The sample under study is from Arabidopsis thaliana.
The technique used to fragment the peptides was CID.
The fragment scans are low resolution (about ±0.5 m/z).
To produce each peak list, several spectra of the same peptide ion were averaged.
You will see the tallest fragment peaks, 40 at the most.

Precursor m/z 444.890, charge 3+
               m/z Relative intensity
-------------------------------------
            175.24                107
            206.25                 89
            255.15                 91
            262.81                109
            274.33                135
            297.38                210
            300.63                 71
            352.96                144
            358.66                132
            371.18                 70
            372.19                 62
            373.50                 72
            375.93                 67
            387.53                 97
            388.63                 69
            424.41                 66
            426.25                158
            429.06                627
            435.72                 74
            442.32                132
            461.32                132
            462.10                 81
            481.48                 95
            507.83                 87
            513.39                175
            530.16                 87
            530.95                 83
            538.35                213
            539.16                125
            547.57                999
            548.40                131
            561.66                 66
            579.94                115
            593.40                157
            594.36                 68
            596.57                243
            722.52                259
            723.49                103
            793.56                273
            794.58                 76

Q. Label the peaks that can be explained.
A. {"175.24": "y1+ +K(me2)", "274.33": "y2+ +V", "206.25": "y3++ +H", "262.81": "y4++ +L", "596.57": "y11++", "371.18": "b4+", "442.32": "b5+ +A", "513.39": "b6+ +A", "579.94": "b11++", "593.40": "y5-H3PO4+", "722.52": "y6-H3PO4+", "793.56": "y7-H3PO4+", "547.57": "y11-H3PO4++", "424.41": "b5-H2O+", "481.48": "b10-H3PO4++", "594.36": "y5-H3PO4+ 13C", "723.49": "y6-H3PO4+ 13C", "794.58": "y7-H3PO4+ 13C"}

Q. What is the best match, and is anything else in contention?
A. {"(me2)-LGDGAAES(ph)LHVK(me2)": "99%"}